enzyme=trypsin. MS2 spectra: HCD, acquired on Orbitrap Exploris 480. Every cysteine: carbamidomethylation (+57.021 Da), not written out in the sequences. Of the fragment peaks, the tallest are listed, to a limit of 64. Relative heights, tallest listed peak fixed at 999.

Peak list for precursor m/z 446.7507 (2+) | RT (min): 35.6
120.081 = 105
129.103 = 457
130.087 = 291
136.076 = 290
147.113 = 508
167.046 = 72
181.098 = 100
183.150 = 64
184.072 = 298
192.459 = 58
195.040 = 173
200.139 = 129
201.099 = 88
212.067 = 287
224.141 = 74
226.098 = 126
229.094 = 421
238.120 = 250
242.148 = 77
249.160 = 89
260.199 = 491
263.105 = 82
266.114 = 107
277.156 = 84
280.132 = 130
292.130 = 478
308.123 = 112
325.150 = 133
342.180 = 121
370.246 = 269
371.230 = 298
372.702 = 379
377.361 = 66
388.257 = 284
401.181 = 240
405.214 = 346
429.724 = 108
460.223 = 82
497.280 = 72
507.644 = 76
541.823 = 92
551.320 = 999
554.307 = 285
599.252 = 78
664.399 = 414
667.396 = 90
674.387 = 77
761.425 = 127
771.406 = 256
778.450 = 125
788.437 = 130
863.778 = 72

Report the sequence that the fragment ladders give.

The precursor m/z of 446.7507 at charge 2+ translates to a neutral mass of 891.487 Da.

Starting from water plus a proton (19.018), the y series reads from the C-terminus:
y1 147.113: +128.095 = K
y2 260.199: +113.086 = L/I
y3 388.257: +128.058 = Q
y4 551.320: +163.063 = Y
y5 664.399: +113.079 = L/I
y6 778.450: +114.051 = N
Between the last y ion and the whole peptide (MH+): 114.04 = N

From a start of one proton (1.007), the b ions read from the N-terminal end:
b2 229.094: +228.087 = a gap (could be M + P, or N + N, in either order)
b3 342.180: +113.086 = L/I

The peptide in the match is NNLYQIK, at 891.481 Da by calculation. These steps cannot tell L from I.

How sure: near certain, 99%
Marked peaks:
129.10 → y1-H2O+
130.09 → y1-NH3+
136.08 → immonium Y
147.11 → y1+
201.10 → a2+
212.07 → b2-NH3+
229.09 → b2+
242.15 → int QI
249.16 → int LY-CO
260.20 → y2+
277.16 → int LY
292.13 → int YQ
325.15 → b3-NH3+
342.18 → b3+
370.25 → y3-H2O+
371.23 → y3-NH3+
388.26 → y3+
405.21 → int LYQ
551.32 → y4+
664.40 → y5+
761.43 → y6-NH3+
778.45 → y6+